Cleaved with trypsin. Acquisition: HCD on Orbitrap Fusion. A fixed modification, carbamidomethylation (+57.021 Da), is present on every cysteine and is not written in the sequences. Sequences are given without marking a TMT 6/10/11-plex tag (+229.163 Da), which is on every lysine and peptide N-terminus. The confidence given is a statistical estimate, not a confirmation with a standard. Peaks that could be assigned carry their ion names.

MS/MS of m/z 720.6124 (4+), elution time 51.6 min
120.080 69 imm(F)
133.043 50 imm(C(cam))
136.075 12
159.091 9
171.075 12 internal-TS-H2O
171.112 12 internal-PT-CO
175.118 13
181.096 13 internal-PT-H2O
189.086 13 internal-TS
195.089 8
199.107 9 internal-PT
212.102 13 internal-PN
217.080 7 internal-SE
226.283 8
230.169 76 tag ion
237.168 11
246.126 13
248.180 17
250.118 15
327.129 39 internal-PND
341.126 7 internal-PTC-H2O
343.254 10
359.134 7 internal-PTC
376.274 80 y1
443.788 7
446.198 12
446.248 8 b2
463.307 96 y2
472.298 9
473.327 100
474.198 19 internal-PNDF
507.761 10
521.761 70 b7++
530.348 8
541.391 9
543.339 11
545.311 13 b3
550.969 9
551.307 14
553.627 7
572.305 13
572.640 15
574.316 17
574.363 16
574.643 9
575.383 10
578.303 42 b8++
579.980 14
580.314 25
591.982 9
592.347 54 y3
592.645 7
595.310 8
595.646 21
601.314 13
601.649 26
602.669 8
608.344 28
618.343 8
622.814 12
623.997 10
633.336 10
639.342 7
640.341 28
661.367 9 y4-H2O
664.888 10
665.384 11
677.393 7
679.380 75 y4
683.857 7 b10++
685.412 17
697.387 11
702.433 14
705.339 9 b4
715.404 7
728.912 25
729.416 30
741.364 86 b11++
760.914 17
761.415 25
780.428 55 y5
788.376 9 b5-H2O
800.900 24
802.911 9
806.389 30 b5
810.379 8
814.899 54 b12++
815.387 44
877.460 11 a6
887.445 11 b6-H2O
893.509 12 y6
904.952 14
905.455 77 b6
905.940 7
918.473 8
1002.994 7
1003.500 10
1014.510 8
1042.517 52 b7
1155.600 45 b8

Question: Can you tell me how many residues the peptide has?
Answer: Peptide length = 21 residues.

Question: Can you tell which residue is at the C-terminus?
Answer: The residue is lysine (K).

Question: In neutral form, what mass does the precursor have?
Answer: Neutral mass: 2878.420 Da; formula: (m/z − 1.00728) × 4.

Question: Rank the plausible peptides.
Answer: {"TDVCTVHLPNDFPTCLTSESK": "99%"}

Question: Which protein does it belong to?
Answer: Protein SCAF11 (SCAF11, Q99590), residues 539 to 559.

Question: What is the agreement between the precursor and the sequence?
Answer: Calculated m/z 720.6134 implies an error of -1.5 ppm.

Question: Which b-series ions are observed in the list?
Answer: b2, b3, b4, b5, b6, b7, b8, b10, b11 and b12.